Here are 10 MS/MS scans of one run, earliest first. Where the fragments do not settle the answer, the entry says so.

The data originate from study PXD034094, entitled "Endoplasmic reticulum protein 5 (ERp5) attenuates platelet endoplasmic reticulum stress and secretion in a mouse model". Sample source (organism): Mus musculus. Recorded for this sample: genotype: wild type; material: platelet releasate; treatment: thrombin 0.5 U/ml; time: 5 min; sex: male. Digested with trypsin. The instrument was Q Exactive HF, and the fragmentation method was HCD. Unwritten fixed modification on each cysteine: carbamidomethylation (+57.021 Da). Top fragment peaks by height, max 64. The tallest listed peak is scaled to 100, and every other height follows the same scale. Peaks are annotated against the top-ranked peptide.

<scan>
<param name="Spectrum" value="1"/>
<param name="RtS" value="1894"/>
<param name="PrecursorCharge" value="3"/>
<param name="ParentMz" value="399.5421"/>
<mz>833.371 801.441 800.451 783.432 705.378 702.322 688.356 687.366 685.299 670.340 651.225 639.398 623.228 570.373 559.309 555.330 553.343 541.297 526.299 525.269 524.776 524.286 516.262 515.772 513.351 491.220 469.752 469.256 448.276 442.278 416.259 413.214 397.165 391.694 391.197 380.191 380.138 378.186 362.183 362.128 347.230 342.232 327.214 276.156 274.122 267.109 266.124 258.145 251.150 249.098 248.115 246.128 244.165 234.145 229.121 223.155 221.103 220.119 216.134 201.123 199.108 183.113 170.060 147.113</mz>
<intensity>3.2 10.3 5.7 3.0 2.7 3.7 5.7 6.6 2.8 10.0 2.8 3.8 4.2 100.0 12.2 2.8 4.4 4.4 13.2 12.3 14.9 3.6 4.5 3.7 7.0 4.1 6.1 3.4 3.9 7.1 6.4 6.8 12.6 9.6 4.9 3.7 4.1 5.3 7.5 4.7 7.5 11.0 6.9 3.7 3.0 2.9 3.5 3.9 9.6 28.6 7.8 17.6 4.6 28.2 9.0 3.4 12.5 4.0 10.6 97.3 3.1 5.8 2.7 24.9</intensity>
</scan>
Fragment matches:
  147.113 y1 +K
  234.145 y2 +S
  347.230 y3 +L
  448.276 y4 +T
  687.366 y6 +E(-h2o)Q
  800.451 y7 +L
  469.256 y8^2 +H
  397.165 b3 +MQH
  216.134 y2-18
  559.309 y5-17
  670.340 y6-17
  524.286 y9-18^2
  524.776 y9-17^2
  380.138 b3-17
  362.183 int. HLE(-h2o)
Best candidate: MQHLE(-h2o)QTLSK (prob. 75%)

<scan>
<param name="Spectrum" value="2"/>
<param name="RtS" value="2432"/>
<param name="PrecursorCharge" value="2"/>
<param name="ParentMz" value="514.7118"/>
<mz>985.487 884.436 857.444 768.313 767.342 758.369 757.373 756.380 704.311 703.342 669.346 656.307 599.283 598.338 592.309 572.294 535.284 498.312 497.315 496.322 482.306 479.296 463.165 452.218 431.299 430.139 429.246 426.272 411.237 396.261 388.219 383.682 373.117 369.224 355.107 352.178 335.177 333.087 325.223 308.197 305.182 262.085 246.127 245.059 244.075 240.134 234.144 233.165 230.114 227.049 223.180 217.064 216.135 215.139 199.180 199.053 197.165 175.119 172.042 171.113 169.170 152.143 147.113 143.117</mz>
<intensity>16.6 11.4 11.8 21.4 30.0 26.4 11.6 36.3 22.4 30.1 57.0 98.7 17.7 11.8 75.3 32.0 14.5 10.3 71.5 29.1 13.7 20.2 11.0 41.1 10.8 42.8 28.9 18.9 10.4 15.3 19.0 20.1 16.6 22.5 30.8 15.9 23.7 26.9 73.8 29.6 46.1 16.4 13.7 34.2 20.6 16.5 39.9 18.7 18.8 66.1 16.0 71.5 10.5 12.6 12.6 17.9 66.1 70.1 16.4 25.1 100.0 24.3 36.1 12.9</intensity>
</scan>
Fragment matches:
  147.113 y1 +K
  234.144 y2 +S
  305.182 y3 +A
  452.218 y4 +M(ox)
  599.283 y5 +F
  656.307 y6 +G
  767.342 y7 +Q(-nh3)
  262.085 b2 +CT
  373.117 b3 +Q(-nh3)
  430.139 b4 +G
  216.135 y2-18
  388.219 y4-64
  535.284 y5-64
  592.309 y6-64
  703.342 y7-64
  244.075 b2-18
  355.107 b3-18
  463.165 int. Q(-nh3)GFM(ox)
Best candidate: CTQ(-nh3)GFM(ox)ASK (prob. 75%)

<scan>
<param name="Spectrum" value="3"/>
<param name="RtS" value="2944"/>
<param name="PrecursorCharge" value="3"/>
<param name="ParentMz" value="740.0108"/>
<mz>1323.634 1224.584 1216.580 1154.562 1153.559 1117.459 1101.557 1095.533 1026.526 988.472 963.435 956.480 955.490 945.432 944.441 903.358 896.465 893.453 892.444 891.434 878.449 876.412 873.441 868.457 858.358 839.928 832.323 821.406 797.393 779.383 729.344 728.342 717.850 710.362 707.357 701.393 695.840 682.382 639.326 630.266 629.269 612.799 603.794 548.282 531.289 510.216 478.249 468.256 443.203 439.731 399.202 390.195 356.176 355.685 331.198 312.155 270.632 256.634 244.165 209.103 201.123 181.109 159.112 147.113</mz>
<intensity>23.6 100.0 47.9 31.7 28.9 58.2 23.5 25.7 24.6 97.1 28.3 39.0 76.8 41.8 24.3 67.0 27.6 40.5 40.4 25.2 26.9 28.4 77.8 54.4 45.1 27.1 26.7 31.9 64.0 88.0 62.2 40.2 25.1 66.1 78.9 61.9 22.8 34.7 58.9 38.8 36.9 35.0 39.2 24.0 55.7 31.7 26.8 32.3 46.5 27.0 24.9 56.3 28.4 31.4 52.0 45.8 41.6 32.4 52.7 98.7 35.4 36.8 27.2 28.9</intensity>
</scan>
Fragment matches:
  531.289 y4
  701.393 y6 +GI
  873.441 y8 +GD
  988.472 y9 +D
  1101.557 y10 +I
  1216.580 y11 +D
  832.323 b8
  903.358 b9 +A
  1117.459 b11 +VD
Best candidate: KNGEGDACAVDIDGDGILNER (prob. 90%)

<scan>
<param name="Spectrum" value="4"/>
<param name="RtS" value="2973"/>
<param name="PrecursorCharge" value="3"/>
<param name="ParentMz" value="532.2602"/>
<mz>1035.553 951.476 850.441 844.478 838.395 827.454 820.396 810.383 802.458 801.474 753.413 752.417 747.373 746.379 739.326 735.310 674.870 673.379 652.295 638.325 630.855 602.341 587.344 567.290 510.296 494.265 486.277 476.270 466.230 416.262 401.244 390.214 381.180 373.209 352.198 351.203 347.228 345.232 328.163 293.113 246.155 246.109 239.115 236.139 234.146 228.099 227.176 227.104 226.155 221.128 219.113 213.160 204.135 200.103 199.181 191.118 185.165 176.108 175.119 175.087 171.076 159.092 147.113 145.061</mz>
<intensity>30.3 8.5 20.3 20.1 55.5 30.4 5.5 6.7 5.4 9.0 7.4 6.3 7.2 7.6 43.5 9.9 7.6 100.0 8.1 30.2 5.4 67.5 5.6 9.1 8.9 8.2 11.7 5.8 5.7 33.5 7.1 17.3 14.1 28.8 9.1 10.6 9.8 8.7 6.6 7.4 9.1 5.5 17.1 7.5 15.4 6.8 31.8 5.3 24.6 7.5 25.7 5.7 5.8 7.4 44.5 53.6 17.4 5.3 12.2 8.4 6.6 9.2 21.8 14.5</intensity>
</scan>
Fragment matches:
  147.113 y1 +K
  381.180 y3 +SM(ox)
  494.265 y4 +L
  810.383 y6 +NW(ox)
  747.373 y12^2
  239.115 b2 +TH
  352.198 b3 +I
  567.290 b5 +TN
  638.325 b6 +A
  746.379 y6-64
  159.092 immonium W
Best candidate: THITNAFNW(ox)LSM(ox)K (prob. 40%)

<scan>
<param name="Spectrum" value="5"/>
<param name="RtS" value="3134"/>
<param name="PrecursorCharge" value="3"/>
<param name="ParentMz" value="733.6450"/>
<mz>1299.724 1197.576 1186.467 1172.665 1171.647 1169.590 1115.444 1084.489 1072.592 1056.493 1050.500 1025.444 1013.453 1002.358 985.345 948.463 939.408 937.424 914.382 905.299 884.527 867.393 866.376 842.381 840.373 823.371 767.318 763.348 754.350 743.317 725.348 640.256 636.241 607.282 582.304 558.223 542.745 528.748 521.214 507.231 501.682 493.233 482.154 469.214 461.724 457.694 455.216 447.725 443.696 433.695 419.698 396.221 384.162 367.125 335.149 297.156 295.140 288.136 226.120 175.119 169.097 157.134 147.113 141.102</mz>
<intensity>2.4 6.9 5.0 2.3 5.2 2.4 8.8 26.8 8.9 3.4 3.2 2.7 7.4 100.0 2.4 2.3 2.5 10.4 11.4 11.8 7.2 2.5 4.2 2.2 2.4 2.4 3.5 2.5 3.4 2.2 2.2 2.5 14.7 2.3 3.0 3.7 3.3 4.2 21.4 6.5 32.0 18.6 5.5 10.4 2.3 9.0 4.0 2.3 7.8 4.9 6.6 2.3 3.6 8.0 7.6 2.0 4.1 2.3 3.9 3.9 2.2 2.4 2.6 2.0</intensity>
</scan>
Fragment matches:
  175.119 y1 +R
  335.149 y2 +C
  521.214 y4 +GE
  636.241 y5 +D
  905.299 y8 +N(-nh3)GD
  1002.358 y9 +P
  501.682 y9^2
  1115.444 y10 +L
  558.223 y10^2
  1186.467 y11 +A
  582.304 b5
  754.350 b7 +GD
  914.382 b8 +C
  457.694 b8^2
  1013.453 b9 +V
  507.231 b9^2
  1084.489 b10 +A
  542.745 b10^2
  1197.576 b11 +L
  1056.493 a10
  367.125 int. PN(-nh3)GD
  482.154 int. PN(-nh3)GDD
  607.282 int. PSLHGD
Best candidate: FPSLHGDCVALPN(-nh3)GDDGECR (prob. 70%)

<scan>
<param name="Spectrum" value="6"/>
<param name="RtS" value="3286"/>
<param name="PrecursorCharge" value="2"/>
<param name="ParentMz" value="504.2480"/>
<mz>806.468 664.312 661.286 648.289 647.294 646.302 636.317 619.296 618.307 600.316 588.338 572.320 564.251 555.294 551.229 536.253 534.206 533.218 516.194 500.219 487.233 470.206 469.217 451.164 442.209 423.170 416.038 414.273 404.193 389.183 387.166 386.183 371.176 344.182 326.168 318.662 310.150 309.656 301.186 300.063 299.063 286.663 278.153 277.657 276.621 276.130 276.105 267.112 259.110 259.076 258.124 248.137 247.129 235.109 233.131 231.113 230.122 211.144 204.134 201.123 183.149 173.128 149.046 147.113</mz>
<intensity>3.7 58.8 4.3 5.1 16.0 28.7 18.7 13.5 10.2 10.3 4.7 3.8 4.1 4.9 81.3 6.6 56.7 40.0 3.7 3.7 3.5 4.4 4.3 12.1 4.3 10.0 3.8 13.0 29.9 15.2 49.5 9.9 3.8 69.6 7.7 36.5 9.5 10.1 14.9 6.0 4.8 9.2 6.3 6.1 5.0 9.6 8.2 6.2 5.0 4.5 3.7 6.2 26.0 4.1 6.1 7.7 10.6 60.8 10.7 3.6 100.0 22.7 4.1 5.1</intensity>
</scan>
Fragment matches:
  247.129 y2 +LD
  344.182 y3 +P
  404.193 b3 +QFQ
  551.229 b4 +M(ox)
  664.312 b5 +I
  326.168 y3-18
  258.124 b2-18
  259.110 b2-17
  386.183 b3-18
  387.166 b3-17
  487.233 b4-64
  533.218 b4-18
  534.206 b4-17
  600.316 b5-64
  646.302 b5-18
  248.137 a2
  636.317 a5
  183.149 int. IP-28
  211.144 int. IP
  389.183 int. QM(ox)I
  423.170 int. FQM(ox)
  536.253 int. FQM(ox)I
Best candidate: QFQM(ox)IPLD (prob. 99%)

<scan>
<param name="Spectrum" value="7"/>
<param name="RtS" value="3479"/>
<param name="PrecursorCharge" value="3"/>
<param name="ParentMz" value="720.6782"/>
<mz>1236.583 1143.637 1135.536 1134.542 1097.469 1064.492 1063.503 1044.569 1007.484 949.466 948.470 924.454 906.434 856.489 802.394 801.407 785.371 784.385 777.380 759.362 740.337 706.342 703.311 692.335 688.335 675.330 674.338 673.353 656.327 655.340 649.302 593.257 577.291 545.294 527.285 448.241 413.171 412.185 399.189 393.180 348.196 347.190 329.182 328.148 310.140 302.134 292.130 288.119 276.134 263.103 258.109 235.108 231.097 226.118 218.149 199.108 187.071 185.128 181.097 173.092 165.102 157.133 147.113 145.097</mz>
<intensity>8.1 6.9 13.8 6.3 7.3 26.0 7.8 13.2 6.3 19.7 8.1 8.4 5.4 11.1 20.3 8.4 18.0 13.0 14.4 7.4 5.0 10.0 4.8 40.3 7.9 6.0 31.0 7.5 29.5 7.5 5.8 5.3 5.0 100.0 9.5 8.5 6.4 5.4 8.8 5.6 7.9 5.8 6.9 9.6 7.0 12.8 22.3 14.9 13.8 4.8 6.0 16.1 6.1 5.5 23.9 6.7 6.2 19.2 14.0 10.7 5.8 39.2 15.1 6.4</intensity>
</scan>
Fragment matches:
  147.113 y1 +K
  218.149 y2 +A
  347.190 y3 +E
  448.241 y4 +T
  545.294 y5 +P
  673.353 y6 +Q
  802.394 y7 +Q(deam)
  949.466 y8 +F
  1064.492 y9 +D
  1135.536 y10 +A
  1236.583 y11 +T
  692.335 y12^2 +F
  185.128 b2 +AL
  348.196 b3 +Y
  577.291 b5 +QT
  706.342 b6 +E
  777.380 b7 +A
  924.454 b8 +F
  329.182 y3-18
  527.285 y5-18
  655.340 y6-18
  656.327 y6-17
  784.385 y7-18
  785.371 y7-17
  393.180 y7-17^2
  688.335 b6-18
  759.362 b7-18
  906.434 b8-18
  1007.484 b9-18
  157.133 a2
  145.097 int. TA-28
  173.092 int. TA
  181.097 int. PT-18
  187.071 int. AD
  199.108 int. PT
  226.118 int. QP
  231.097 int. TE
  235.108 int. DF-28
  258.109 int. Q(deam)Q
  263.103 int. DF
  288.119 int. TAD
  292.130 int. YQ
  302.134 int. TEA
  310.140 int. PTE-18
  328.148 int. PTE
  399.189 int. PTEA
Best candidate: ALYQTEAFTADFQ(deam)QPTEAK (prob. 50%) or ALYQTEAFTADFQQ(deam)PTEAK (prob. 45%)
Localization is not certain.

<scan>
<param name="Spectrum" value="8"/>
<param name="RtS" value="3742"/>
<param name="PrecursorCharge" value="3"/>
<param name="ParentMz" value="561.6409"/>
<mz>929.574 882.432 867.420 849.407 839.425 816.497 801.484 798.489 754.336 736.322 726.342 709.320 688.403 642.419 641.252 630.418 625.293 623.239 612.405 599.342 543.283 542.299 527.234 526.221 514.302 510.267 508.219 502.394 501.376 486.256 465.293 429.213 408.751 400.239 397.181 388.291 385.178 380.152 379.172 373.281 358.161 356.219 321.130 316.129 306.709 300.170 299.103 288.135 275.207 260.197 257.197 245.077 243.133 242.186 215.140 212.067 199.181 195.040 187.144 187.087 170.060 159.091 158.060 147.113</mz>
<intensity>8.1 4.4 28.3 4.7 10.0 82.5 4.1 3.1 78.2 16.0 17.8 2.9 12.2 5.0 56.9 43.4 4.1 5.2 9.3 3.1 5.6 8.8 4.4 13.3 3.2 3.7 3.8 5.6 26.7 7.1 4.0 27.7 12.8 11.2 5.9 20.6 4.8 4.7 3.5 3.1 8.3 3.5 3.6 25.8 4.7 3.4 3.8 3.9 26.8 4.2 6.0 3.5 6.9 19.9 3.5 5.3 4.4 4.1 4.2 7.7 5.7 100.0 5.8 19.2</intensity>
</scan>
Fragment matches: none made
Best candidate: unidentified

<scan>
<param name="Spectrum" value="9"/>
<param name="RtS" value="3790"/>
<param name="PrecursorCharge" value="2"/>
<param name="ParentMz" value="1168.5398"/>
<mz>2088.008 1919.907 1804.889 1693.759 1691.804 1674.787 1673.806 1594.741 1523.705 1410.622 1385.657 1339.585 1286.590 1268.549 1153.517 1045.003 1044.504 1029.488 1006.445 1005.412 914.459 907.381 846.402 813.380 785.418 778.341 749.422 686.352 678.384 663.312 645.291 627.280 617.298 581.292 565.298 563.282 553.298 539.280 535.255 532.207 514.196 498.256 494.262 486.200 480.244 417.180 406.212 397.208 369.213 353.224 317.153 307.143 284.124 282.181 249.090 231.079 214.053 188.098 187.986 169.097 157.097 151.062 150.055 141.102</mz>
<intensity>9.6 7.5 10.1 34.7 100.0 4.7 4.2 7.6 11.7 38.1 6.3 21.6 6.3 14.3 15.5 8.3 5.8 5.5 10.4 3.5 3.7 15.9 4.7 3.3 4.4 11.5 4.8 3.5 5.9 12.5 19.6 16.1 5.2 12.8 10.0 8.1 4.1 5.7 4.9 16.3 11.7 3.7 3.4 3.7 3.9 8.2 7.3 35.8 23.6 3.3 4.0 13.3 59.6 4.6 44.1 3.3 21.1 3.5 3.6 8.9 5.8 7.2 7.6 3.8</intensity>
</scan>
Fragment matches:
  307.143 y2 +CK
  406.212 y3 +V
  535.255 y4 +E
  663.312 y5 +Q
  778.341 y6 +D
  907.381 y7 +E
  1006.445 y8 +V
  1153.517 y9 +F
  1268.549 y10 +D
  1339.585 y11 +A
  1410.622 y12 +A
  1523.705 y13 +I
  1594.741 y14 +A
  1691.804 y15 +P
  846.402 y15^2
  1804.889 y16 +L
  1919.907 y17 +D
  2088.008 y19 +PA
  1044.504 y19^2
  249.090 b2 +TM(ox)
  417.180 b4 +PA
  532.207 b5 +D
  645.291 b6 +L
  813.380 b8 +PA
  231.079 b2-18
  514.196 b5-18
  581.292 b6-64
  627.280 b6-18
  617.298 a6
  141.102 int. PA-28
  169.097 int. PA
  282.181 int. LPA
  284.124 int. PAD
  397.208 int. PADL
  494.262 int. PADLP
  539.280 int. PAIAAD
  565.298 int. PADLPA
  1045.003 y19^2 13C
Best candidate: TM(ox)PADLPAIAADFVEDQEVCK (prob. 99%)

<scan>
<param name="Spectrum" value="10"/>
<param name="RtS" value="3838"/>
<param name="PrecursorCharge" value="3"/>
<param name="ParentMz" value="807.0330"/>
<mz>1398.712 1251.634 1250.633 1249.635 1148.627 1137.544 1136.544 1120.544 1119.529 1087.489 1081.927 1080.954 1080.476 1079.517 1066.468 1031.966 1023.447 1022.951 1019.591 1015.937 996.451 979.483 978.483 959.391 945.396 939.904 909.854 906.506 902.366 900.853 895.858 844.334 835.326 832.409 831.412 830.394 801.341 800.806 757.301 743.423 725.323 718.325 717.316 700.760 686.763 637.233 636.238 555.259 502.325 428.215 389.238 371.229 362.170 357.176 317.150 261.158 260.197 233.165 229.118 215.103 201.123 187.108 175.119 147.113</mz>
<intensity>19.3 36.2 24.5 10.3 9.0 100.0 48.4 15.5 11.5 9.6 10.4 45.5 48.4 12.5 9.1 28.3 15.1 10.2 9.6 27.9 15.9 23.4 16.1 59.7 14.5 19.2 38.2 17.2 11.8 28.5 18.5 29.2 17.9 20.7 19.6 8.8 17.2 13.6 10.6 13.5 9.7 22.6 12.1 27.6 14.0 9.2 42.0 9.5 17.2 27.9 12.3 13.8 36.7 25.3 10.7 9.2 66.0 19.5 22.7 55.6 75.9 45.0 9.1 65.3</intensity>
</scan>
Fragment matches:
  147.113 y1 +K
  260.197 y2 +L
  389.238 y3 +E
  502.325 y4 +L
  906.506 y8
  1019.591 y9 +L
  1148.627 y10 +E
  939.904 y16^2
  996.451 y17^2 +I
  1031.966 y18^2 +A
  229.118 b2 +DL
  357.176 b3 +Q
  428.215 b4 +A
  371.229 y3-18
  1022.951 y18-18^2
  1023.447 y18-17^2
  1087.489 y19-17^2
  201.123 a2
Best candidate: DLQAICGLSCDELSSMVLELK and a calcium ion in place of two protons (+37.947 Da), position not fixed by the fragments (prob. 90%)